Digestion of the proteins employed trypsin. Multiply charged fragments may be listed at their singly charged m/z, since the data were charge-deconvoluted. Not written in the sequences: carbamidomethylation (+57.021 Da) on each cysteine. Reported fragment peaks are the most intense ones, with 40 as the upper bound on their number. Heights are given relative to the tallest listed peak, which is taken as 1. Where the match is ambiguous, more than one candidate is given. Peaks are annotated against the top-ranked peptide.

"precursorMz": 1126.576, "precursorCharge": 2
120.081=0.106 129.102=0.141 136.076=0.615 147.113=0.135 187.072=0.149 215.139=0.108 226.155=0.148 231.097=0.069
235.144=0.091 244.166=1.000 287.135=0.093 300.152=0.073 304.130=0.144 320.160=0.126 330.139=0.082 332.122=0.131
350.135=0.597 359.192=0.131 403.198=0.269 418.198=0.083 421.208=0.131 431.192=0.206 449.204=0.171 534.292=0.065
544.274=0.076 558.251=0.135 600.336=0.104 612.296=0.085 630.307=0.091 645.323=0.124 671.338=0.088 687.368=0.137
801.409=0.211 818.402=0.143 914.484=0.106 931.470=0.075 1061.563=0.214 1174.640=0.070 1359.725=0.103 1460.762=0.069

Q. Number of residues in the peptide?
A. It has 21 residues.

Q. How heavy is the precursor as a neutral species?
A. 2251.137 Da, from (m/z − 1.00728) × 2.

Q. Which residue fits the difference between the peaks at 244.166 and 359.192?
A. They sit 115.026 apart, and that matches aspartate (D) (residue mass 115.027).

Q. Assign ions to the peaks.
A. 147.11 is y1 +K; 244.17 is y2 +P; 359.19 is y3 +D; 600.34 is y6 +GAI; 687.37 is y7 +S; 801.41 is y8 +N; 1061.56 is y10 +FI; 1174.64 is y11 +I; 1359.73 is y13 +GQ; 1460.76 is y14 +T; 187.07 is b2 +EG; 350.14 is b3 +Y; 449.20 is b4 +V; 129.10 is y1-18; 226.16 is y2-18; 332.12 is b3-18; 431.19 is b4-18; 544.27 is b5-18; 645.32 is b6-18; 421.21 is a4; 215.14 is internal LT; 231.10 is internal TE; 287.14 is internal TGQ; 320.16 is internal GYV; 330.14 is internal NSGA; 120.08 is Imm-F; 136.08 is Imm-Y

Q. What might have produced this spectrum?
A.
- EGYVLTETGQIFINSGAIDPK [very high]

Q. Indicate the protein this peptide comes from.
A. Protein 4.1 homolog isoform X1 (LOC118277426, A0A9R0DGM8, Spodoptera frugiperda), residues 2174 to 2194; the same sequence is also encoded elsewhere (other genes: 1).